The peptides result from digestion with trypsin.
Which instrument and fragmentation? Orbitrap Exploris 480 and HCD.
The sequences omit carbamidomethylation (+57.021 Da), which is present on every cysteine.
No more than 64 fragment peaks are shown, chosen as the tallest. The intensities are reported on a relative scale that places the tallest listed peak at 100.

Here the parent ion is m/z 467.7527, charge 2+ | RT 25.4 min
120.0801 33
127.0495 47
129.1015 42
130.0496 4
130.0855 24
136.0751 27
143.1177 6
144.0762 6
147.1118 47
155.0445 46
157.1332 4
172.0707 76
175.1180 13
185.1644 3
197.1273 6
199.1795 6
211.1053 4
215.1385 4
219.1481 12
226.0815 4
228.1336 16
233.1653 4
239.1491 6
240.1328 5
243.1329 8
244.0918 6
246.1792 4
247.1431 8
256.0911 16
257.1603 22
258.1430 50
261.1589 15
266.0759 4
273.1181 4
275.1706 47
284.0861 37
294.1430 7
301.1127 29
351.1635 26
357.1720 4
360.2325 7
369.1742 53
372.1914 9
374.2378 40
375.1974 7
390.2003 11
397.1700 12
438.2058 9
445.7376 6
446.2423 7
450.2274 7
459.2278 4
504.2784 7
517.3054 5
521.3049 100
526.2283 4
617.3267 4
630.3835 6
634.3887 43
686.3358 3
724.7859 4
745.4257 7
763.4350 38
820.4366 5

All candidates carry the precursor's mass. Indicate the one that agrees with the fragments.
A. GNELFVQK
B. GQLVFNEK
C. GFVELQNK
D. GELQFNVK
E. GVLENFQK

Pick A, GNELFVQK. The b and y ions that match come to 9 for A, 2 for B, 2 for C, 2 for D and 2 for E.

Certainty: 99%
Marked peaks: imm F = 120.0801, y1-H2O = 129.1015, y1-NH3 = 130.0855, a2 = 144.0762, y1 = 147.1118, b2-NH3 = 155.0445, b2 = 172.0707, internal-EL-CO = 215.1385, internal-FV-CO = 219.1481, internal-NE-H2O = 226.0815, internal-VQ = 228.1336, internal-EL = 243.1329, internal-NE = 244.0918, internal-FV = 247.1431, y2-H2O = 257.1603, y2-NH3 = 258.1430, y4++ = 261.1589, a3 = 273.1181, y2 = 275.1706, b3-NH3 = 284.0861, b3 = 301.1127, internal-NEL = 357.1720, internal-ELF-H2O = 372.1914, y3 = 374.2378, internal-ELF = 390.2003, b4-NH3 = 397.1700, y4-NH3 = 504.2784, y4 = 521.3049, y5 = 634.3887, y6-H2O = 745.4257, y6 = 763.4350